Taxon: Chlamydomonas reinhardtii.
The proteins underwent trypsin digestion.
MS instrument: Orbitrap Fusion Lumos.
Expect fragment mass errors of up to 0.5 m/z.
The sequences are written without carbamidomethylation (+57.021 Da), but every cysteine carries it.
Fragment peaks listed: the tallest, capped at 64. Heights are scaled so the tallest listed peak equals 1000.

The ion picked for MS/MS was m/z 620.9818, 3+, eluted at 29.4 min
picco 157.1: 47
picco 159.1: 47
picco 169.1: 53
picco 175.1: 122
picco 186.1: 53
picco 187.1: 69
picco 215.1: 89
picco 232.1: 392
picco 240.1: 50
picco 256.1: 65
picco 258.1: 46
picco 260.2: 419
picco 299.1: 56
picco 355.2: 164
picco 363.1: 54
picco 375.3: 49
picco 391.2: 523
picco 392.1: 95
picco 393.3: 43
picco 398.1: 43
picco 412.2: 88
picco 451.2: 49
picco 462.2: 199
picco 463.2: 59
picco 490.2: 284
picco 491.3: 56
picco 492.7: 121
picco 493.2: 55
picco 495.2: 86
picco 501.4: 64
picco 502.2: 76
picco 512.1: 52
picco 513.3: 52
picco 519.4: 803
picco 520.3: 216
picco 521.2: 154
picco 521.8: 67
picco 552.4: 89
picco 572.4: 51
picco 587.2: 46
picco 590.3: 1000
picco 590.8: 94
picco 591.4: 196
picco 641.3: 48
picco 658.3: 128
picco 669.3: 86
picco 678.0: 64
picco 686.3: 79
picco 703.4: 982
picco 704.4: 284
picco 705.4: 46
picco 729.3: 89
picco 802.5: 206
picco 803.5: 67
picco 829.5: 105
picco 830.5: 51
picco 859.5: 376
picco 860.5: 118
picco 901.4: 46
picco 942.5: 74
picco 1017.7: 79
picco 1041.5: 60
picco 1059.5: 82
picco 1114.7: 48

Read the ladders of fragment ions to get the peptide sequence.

Since the precursor at m/z 620.9818 has charge 3+, its neutral mass is 1859.924 Da.

From the C-terminus, the y series, with water plus one proton (19.018) as its origin:
y1 175.1: +156.1 = R
y3 375.3: +200.2 = a gap consistent with A + E, or L/I + S, or T + V
y4 462.2: +86.9 = S
y5 519.4: +57.2 = G
y6 590.3: +70.9 = A
y7 703.4: +113.1 = L/I
y8 802.5: +99.1 = V
y9 859.5: +57.0 = G
y11 1017.7: +158.2 = a gap consistent with A + S, or G + T
Interval from the last y ion to the full peptide (MH+): 843.2 = an unassigned stretch

b ladder, read from the N-terminal end, beginning with a proton (1.007):
b2 260.2: +259.2 = a gap consistent with C(+57.02) + V, or K/Q + M
b3 391.2: +131.0 = M
b4 490.2: +99.0 = V
b5 587.2: +97.0 = P
b6 658.3: +71.1 = A
b7 729.3: +71.0 = A
b9 901.4: +172.1 = a gap consistent with A + T, or D + G
b11 1059.5: +158.1 = a gap consistent with A + S, or G + T

The complement of y 1017.7 lies 114.9 from b 729.3: D
The complement of y 1017.7 lies 57.2 from b 901.4: G
The complement of y 859.5 lies 101.0 from b 901.4: T

These singly charged ions give only part of the sequence: [259.2 Da]MVPAADGTGVLAGS[200.2 Da]R. L stands for leucine or isoleucine, which have the same mass.

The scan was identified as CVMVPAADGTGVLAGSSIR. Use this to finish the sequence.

259.2: C[Carbamidomethyl]V, 259.099 by calculation
200.2: SI, 200.116 by calculation
Whole peptide: calculated 1859.923 Da, measured 1859.924.

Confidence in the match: very strong, 99%
Marked peaks:
- 175.1: y1
- 232.1: a2
- 260.2: b2
- 375.3: y3
- 391.2: b3
- 392.1: b3 iso1
- 451.2: b9++
- 462.2: y4
- 463.2: y4 iso1
- 490.2: b4
- 491.3: b4 iso1
- 492.7: b10-H2O++
- 519.4: y5
- 520.3: y5 iso1
- 572.4: y6-H2O
- 587.2: b5
- 590.3: y6
- 658.3: b6
- 703.4: y7
- 704.4: y7 iso1
- 729.3: b7
- 802.5: y8
- 803.5: y8 iso1
- 859.5: y9
- 860.5: y9 iso1
- 901.4: b9
- 1017.7: y11
- 1041.5: b11-H2O
- 1059.5: b11